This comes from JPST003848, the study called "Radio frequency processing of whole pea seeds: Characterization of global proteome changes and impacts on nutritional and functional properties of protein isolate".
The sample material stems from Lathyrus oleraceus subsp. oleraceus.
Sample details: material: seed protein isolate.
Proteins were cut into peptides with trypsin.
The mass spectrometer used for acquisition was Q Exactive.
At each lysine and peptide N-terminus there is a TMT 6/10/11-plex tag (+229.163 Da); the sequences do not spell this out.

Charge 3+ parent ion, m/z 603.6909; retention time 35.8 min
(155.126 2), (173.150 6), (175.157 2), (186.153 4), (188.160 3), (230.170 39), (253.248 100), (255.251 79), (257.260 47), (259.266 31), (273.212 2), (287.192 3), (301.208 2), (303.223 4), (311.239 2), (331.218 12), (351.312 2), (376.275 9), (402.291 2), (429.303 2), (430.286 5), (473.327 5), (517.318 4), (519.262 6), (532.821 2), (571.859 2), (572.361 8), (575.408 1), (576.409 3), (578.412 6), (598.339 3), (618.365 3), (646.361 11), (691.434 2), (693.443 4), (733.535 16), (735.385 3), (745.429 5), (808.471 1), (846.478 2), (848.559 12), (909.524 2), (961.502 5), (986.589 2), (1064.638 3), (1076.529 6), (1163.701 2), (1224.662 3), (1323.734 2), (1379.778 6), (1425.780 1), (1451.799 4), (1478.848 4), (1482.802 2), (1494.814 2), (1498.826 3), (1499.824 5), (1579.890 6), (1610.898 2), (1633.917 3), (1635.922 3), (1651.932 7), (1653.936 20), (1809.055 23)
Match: TVSEVTDDKK
Est. probability: 99%
Mods: only the fixed ones | Calculated mass: 1808.0500 Da | Mass error: +0.5 ppm | Bond coverage: 9 of 9 | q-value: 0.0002 | Neutral mass: 1808.051 Da | Residues the ladder does not order: none
What each peak is: 376.275 y1 | 733.535 y2 | 848.559 y3 | 1064.638 y5 | 532.821 y5++ | 1163.701 y6 | 1379.778 y8 | 1478.848 y9 | 331.218 b1 | 430.286 b2 | 517.318 b3 | 646.361 b4 | 745.429 b5 | 846.478 b6 | 961.502 b7 | 1076.529 b8 | 303.223 a1 | 402.291 a2 | 618.365 a4 | 1809.055 precursor | 230.170 tag ion